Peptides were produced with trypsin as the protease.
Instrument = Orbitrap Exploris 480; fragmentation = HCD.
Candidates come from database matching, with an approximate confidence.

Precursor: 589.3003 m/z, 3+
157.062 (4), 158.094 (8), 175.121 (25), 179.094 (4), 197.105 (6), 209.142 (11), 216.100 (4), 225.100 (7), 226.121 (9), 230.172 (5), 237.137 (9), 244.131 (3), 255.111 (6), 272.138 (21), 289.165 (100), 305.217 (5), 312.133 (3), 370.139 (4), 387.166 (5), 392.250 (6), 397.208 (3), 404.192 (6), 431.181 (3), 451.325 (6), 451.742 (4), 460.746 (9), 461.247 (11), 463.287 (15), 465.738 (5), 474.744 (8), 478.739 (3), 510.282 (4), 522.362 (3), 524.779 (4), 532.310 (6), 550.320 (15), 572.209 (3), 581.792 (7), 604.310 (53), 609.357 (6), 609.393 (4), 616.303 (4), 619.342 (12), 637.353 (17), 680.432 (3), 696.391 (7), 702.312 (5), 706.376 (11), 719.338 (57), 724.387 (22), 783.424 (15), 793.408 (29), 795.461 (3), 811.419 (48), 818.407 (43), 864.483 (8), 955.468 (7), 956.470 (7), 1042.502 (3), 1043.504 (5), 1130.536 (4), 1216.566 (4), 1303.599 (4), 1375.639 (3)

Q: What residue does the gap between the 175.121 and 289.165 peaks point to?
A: Gap 114.044: asparagine (N), residue mass 114.043.

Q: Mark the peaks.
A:
  175.121 y1 +R
  289.165 y2 +N
  404.192 y3 +D
  604.310 y5 +SI
  719.338 y6 +D
  818.407 y7 +V
  955.468 y8 +H
  1042.502 y9 +S
  1216.566 y11 +SS
  1303.599 y12 +S
  392.250 b1 +(+304.21)-S
  463.287 b2 +A
  550.320 b3 +S
  637.353 b4 +S
  724.387 b5 +S
  811.419 b6 +S
  474.744 b7^2 +H
  581.792 b9^2 +VD
  158.094 y1-17
  272.138 y2-17
  387.166 y3-17
  702.312 y6-17
  532.310 b3-18
  619.342 b4-18
  706.376 b5-18
  793.408 b6-18
  465.738 b7-18^2
  616.303 b10-18^2
  609.357 a4
  696.391 a5
  783.424 a6
  197.105 int SH-28
  209.142 int HV-28
  225.100 int SH
  237.137 int HV
  312.133 int SSH
  431.181 int DSID
  305.217 intact tag
  956.470 y8 M+1

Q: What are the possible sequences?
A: (+304.21)-SASSSSHVDSIDNR
Probability: 99%

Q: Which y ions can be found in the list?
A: y1, y2, y3, y5, y6, y7, y8, y9, y11 and y12.

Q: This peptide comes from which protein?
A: F-box only protein 42 (Fbxo42, Q6PDJ6), residues 508 to 521.

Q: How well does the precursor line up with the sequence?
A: Referenced to the computed m/z of 589.2927, the error is +12.9 ppm.